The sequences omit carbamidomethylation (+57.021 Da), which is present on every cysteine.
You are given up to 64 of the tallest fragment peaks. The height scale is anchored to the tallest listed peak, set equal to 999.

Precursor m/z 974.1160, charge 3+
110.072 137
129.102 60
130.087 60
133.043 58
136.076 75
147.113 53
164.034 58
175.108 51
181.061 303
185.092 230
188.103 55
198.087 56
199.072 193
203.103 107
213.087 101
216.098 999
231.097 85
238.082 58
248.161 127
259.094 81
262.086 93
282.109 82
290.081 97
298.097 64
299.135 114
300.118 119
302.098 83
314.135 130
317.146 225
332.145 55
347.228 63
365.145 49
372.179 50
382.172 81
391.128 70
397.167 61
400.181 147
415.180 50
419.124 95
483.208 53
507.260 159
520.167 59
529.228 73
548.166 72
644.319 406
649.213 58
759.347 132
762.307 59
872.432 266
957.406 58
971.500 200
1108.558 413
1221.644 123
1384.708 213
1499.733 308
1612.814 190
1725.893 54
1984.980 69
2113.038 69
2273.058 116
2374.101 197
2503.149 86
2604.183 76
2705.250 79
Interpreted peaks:
* 147.113 = y1 +K
* 248.161 = y2 +T
* 347.228 = y3 +V
* 507.260 = y4 +C
* 644.319 = y5 +H
* 759.347 = y6 +D
* 872.432 = y7 +L
* 971.500 = y8 +V
* 1108.558 = y9 +H
* 1221.644 = y10 +L
* 1384.708 = y11 +Y
* 1499.733 = y12 +D
* 1612.814 = y13 +I
* 1725.893 = y14 +L
* 2113.038 = y17 +EEE
* 2273.058 = y18 +C
* 2374.101 = y19 +T
* 2503.149 = y20 +E
* 2604.183 = y21 +T
* 2705.250 = y22 +T
* 216.098 = b2 +SQ
* 317.146 = b3 +T
* 129.102 = y1-H2O
* 130.087 = y1-NH3
* 198.087 = b2-H2O
* 199.072 = b2-NH3
* 299.135 = b3-H2O
* 300.118 = b3-NH3
* 400.181 = b4-H2O
* 529.228 = b5-H2O
* 188.103 = a2
* 175.108 = internal TT-CO
* 185.092 = internal TT-H2O
* 203.103 = internal TT
* 213.087 = internal TE-H2O
* 231.097 = internal TE
* 259.094 = internal EE
* 262.086 = internal TC
* 290.081 = internal CE
* 298.097 = internal HC
* 314.135 = internal TTE-H2O
* 332.145 = internal TTE
* 372.179 = internal EEL
* 391.128 = internal ETC
* 397.167 = internal HCV
* 419.124 = internal CEE
* 520.167 = internal ETCE
* 548.166 = internal CEEE
* 110.072 = imm H
* 133.043 = imm C(cam)
* 136.076 = imm Y
Call: SQTTETCEEELIDYLHVLDHCVTK
Est. probability: 0.99
PTMs: only the fixed ones; Chemical formula: C123H194N32O46S2; Intensity explained: 87%; Protein: Cytochrome b-c1 complex subunit 6 (LOC118274527, A0A2H1V8E7); Organism: Spodoptera frugiperda; Observed mass: 2919.326 Da; Order taken from the database: S1-Q2

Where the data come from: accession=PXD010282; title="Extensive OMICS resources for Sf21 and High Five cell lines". Species listed for the study: Spodoptera frugiperda and Trichoplusia ni. Sample details: strain: Sf21; material: cells; extract: tryptic peptides, high pH reversed-phase prefractionated; method: MaxQuant Andromeda peak list, HCD FTMS. The protease here was trypsin. Fragments with a clear isotope pattern were recalculated as singly charged ions.